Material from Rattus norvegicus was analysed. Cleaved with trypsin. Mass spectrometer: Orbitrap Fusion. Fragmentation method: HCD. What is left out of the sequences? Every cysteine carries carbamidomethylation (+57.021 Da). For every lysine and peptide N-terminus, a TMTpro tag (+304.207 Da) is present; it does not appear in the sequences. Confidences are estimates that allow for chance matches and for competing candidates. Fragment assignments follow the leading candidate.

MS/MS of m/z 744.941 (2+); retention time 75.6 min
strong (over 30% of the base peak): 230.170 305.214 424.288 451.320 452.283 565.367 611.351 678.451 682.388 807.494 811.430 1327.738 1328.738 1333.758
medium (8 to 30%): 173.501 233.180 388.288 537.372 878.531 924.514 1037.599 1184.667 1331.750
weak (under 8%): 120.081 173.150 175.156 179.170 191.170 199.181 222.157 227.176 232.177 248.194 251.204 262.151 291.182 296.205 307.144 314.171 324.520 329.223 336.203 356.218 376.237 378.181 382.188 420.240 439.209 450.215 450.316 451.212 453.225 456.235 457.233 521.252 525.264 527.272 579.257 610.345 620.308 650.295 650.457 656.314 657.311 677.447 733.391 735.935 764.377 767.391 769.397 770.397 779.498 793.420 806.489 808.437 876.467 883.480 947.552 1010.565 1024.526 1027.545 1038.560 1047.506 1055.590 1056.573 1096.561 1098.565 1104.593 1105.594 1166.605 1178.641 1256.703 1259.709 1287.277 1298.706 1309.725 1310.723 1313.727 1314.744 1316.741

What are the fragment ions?
451.320 (y1 +K), 611.351 (y2 +C), 682.388 (y3 +A), 811.430 (y4 +E), 924.514 (y5 +L), 1037.599 (y6 +L), 452.283 (b1 +F), 565.367 (b2 +L), 678.451 (b3 +L), 807.494 (b4 +E), 878.531 (b5 +A), 1038.560 (b6 +C), 793.420 (y4-H2O), 424.288 (a1), 537.372 (a2), 650.457 (a3), 779.498 (a4), 1010.565 (a6), 735.935 (precursor-H2O²⁺), 199.181 (internal LL-CO), 227.176 (internal LL), 314.171 (internal LEA), 356.218 (internal LLE), 120.081 (immonium F), 305.214 (whole tag)

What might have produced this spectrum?
FLLEACK 85%; alternatively FLIEACK 10%

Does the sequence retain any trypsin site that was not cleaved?
The peptide contains none.

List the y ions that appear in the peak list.
y1, y2, y3, y4, y5 and y6.

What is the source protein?
Glutaminase kidney isoform, mitochondrial (Gls, P13264), residues 609 to 615 (shared; other genes: 2).

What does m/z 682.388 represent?
That's y3 at m/z 682.388, in other words the last 3 residues (ACK), charge 1+.